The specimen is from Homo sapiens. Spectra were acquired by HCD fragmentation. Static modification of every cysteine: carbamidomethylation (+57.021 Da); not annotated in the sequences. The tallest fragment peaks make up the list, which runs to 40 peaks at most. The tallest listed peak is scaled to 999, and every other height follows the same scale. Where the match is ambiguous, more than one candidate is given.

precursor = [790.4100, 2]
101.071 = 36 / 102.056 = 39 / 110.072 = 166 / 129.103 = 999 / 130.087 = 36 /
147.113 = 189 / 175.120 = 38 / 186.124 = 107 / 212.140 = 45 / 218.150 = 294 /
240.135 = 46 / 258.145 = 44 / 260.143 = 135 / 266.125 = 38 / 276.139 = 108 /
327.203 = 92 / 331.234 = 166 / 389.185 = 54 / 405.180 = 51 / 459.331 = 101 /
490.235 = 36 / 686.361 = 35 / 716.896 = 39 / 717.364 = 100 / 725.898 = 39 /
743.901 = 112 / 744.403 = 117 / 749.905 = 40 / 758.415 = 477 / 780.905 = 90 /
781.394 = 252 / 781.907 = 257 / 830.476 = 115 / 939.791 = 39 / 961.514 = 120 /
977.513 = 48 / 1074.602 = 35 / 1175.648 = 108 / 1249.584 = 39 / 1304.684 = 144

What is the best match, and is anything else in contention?
M[Oxidation]KETIMNQEKLAK
Reliability: confident, 99%
Next best: -

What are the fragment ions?
101.071 Imm-Q; 102.056 Imm-E; 129.103 y1-H2O; 130.087 y1-NH3; 147.113 y1; 212.140 b2-CH4SO; 218.150 y2; 240.135 KE-H2O internal; 258.145 KE internal; 276.139 b2; 331.234 y3; 405.180 b3; 459.331 y4; 716.896 y12^2; 717.364 b12^2; 758.415 p-CH4SO^2; 781.907 p-NH3^2; 830.476 y7; 961.514 y8; 1074.602 y9; 1175.648 y10; 1249.584 b10; 1304.684 y11